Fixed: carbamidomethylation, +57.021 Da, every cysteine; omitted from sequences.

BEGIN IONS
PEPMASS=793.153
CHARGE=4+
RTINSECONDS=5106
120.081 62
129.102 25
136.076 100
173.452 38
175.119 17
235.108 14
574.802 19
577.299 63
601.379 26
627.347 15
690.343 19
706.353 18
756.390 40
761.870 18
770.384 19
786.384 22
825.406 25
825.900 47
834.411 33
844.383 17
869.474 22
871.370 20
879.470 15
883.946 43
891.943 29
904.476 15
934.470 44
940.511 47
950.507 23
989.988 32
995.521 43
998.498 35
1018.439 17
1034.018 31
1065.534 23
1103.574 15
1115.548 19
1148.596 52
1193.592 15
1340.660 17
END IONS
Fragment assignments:
175.119  y1 +R
601.379  y5
879.470  y7 +YD
950.507  y8 +A
1065.534  y9 +D
1193.592  y10 +Q
1340.660  y11 +F
706.353  y12++ +A
770.384  y13++ +Q
834.411  y14++ +Q
883.946  y15++ +V
934.470  y16++ +T
998.498  y17++ +Q
1034.018  y18++ +A
1115.548  y19++ +Y
627.347  b6
756.390  b7 +E
869.474  b8 +I
940.511  b9 +A
1103.574  b10 +Y
761.870  y13-NH3++
825.406  y14-H2O++
825.900  y14-NH3++
989.988  y17-NH3++
235.108  internal-AY
120.081  imm F
136.076  imm Y
Peptide call: ANKELAEIAYAQTVQQAFQDAYDALNKR (confidence 99%)
Modified residues: none; Monoisotopic mass: 3168.5840 Da; Matched intensity: 68%; Bonds covered: 18 of 27; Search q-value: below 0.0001; From protein: RND efflux system, outer membrane lipoprotein, CmeC (SMUL_1361, A0AA86AN05); Position in protein: 360-387; Taxon: Sulfurospirillum multivorans

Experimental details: The study's record names Sulfurospirillum multivorans and Sulfurospirillum cavolei NBRC 109482. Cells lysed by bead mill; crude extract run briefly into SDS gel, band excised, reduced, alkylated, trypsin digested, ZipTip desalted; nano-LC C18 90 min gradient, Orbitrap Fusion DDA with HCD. Sample details: material: cells; extract: crude extract, short SDS gel cleanup. Peptides were generated by digestion with trypsin. Instrument = Orbitrap Fusion; fragmentation = HCD.